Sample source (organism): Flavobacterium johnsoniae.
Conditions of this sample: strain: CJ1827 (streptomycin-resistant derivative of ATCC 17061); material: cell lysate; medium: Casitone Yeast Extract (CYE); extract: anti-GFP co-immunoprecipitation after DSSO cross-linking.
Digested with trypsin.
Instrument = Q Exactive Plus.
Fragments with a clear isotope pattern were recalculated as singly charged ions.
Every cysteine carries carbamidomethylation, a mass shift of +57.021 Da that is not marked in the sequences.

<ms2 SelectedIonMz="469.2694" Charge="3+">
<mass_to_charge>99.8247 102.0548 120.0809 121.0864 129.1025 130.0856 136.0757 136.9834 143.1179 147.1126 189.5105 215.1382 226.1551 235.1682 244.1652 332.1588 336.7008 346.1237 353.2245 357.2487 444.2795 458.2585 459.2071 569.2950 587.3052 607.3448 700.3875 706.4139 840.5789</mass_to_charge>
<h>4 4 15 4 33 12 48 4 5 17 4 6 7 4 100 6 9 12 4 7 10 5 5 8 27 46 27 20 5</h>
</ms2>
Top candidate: IKTDEIVYSIPK, confident
Theoretical neutral mass: 1404.7864 Da | Share of listed intensity explained: 85% | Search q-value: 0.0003 | Protein's organism: Flavobacterium johnsoniae | Residues the ladder does not order: I1-D4
Fragment matches: y1 = 147.1126, y2 = 244.1652, y3 = 357.2487, y4 = 444.2795, y5 = 607.3448, y6 = 706.4139, b4 = 458.2585, b5 = 587.3052, b6 = 700.3875, y1-18 = 129.1025, y1-17 = 130.0856, y2-18 = 226.1551, b5-18 = 569.2950, internal-TDE = 346.1237, internal-TDEI = 459.2071, Imm-E = 102.0548, Imm-Y = 136.0757